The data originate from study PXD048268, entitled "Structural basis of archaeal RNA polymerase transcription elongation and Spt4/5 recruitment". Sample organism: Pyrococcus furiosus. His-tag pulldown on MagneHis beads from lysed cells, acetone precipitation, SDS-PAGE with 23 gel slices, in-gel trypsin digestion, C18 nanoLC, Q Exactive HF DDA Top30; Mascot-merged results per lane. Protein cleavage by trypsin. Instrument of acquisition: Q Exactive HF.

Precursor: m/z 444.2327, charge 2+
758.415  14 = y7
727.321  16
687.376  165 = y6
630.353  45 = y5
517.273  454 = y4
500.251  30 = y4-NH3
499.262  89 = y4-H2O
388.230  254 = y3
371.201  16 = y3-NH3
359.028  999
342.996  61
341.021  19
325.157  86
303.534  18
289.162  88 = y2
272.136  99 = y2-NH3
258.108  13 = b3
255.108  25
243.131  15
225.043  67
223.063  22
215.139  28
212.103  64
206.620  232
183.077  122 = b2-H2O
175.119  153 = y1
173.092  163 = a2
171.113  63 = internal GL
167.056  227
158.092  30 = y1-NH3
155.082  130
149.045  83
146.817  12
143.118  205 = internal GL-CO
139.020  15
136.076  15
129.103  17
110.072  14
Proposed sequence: EAGLEVNR
Posterior probability: 99%
Elemental formula: C36H62N12O14
Monoisotopic mass: 886.4508 Da
Error: +0.0 ppm
Share of listed intensity explained: 48%
Backbone bonds with an ion: 7 of 7
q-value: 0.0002
Organism: Pyrococcus furiosus
Stretches of unproven order: none